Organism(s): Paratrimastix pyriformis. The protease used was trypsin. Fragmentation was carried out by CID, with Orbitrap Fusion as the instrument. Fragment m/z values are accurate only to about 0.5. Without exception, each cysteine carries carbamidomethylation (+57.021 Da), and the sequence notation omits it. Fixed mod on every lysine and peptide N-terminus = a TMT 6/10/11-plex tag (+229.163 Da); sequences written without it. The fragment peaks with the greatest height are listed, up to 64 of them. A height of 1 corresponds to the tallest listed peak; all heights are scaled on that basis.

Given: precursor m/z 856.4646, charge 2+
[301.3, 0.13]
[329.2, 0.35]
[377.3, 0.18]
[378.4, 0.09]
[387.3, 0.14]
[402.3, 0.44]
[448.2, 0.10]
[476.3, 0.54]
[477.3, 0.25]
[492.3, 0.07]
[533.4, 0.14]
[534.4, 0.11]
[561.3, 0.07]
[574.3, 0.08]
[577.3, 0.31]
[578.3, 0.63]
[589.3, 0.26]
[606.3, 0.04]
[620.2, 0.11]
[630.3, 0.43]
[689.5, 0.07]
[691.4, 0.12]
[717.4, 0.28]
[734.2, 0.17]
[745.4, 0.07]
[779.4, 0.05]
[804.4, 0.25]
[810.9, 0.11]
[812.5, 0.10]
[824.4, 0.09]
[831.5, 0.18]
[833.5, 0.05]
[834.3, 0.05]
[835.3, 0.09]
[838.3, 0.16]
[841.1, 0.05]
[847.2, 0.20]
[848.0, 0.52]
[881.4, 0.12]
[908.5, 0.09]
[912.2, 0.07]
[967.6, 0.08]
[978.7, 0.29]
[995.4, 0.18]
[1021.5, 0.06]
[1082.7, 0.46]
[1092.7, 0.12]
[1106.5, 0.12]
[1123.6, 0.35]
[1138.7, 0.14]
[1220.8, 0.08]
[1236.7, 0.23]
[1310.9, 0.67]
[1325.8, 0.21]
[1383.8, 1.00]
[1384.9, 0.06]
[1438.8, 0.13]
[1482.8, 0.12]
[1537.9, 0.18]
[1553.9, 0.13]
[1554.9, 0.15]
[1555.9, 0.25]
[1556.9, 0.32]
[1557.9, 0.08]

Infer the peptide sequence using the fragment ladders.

The 2+ precursor at m/z 856.4646 corresponds to a neutral mass of 1710.915 Da.

y ladder from the C-terminus, baseline water + proton = 19.018:
y ion 387.3: +368.3 = a gap, not read here
y ion 630.3: +243.0 = perhaps D + Q, or E + N, or G + W, or R + S (order unknown)
y ion 745.4: +115.1 = D
y ion 908.5: +163.1 = Y
y ion 1021.5: +113.0 = L/I
y ion 1092.7: +71.2 = A
y ion 1220.8: +128.1 = Q
y ion 1383.8: +163.0 = Y
Intact peptide (MH+) less the final y ion: 328.1 = V with the terminal +229.16

Start at 1.007 (a proton) and follow the b series from the N-terminus:
b1 329.2: +328.2 = V with the terminal +229.16
b2 492.3: +163.1 = Y
b3 620.2: +127.9 = Q
b4 691.4: +71.2 = A
b5 804.4: +113.0 = L/I
b6 967.6: +163.2 = Y
b7 1082.7: +115.1 = D
b9 1325.8: +243.1 = perhaps D + Q, or E + N, or G + W, or R + S (order unknown)
b10 1438.8: +113.0 = L/I
b11 1537.9: +99.1 = V
Last b ion to MH+ minus water: 156.0 = R

Putting the steps together: VYQALYD{243.1}LVR. This is not a full sequence. L stands for leucine or isoleucine, which have the same mass.

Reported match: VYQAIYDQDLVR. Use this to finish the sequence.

243.1: QD, 243.086 by calculation
Peptide mass: 1710.914 Da (calculated).

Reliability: 99%
Fragment assignments: 301.3 a1, 329.2 b1, 387.3 y3, 492.3 b2, 620.2 b3, 630.3 y5, 691.4 b4, 745.4 y6, 804.4 b5, 908.5 y7, 967.6 b6, 1021.5 y8, 1082.7 b7, 1092.7 y9, 1220.8 y10, 1325.8 b9, 1383.8 y11, 1384.9 y11 isotope, 1438.8 b10, 1537.9 b11